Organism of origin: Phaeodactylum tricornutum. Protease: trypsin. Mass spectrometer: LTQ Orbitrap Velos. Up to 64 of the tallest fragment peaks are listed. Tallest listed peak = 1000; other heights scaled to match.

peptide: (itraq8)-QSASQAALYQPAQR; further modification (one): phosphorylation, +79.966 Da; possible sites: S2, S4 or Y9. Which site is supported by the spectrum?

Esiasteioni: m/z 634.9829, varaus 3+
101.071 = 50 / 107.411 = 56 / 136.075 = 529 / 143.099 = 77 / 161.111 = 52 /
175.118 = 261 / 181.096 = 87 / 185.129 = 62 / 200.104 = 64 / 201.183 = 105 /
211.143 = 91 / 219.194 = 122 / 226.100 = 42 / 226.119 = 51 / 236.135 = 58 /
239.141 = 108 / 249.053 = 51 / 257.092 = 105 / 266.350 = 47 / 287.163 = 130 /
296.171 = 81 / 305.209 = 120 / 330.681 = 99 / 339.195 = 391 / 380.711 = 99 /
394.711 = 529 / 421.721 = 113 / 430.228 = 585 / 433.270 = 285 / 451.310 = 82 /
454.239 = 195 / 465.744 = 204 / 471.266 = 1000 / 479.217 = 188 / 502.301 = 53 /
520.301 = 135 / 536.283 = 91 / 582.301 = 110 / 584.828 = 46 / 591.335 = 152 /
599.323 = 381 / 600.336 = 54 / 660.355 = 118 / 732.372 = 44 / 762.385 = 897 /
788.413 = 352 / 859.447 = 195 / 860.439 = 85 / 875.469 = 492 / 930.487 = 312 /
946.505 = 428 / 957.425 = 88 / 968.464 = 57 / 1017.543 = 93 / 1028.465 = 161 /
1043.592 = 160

Site assignment: S4 ((itraq8)-QSAS(ph)QAALYQPAQR). Fits S4, not S2: b2 at 520.301 and b3 at 591.335. For y6 at 762.385, y7 at 875.469 and y8 at 946.505, S4 gives a match and placement on Y9 gives none.

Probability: 99%
Fragment annotation: 101.071: Q immonium, 136.075: Y immonium, 175.118: y1, 185.129: internal AL, 200.104: internal QA, 226.119: internal QP, 236.135: y4(2+), 305.209: tag ion, 433.270: b1, 454.239: y4-NH3, 471.266: y4, 520.301: b2, 582.301: y5-NH3, 591.335: b3, 599.323: y5, 660.355: b4-H3PO4, 762.385: y6, 788.413: b5-H3PO4, 859.447: b6-H3PO4, 875.469: y7, 930.487: b7-H3PO4, 946.505: y8, 957.425: b6, 1017.543: y9, 1028.465: b7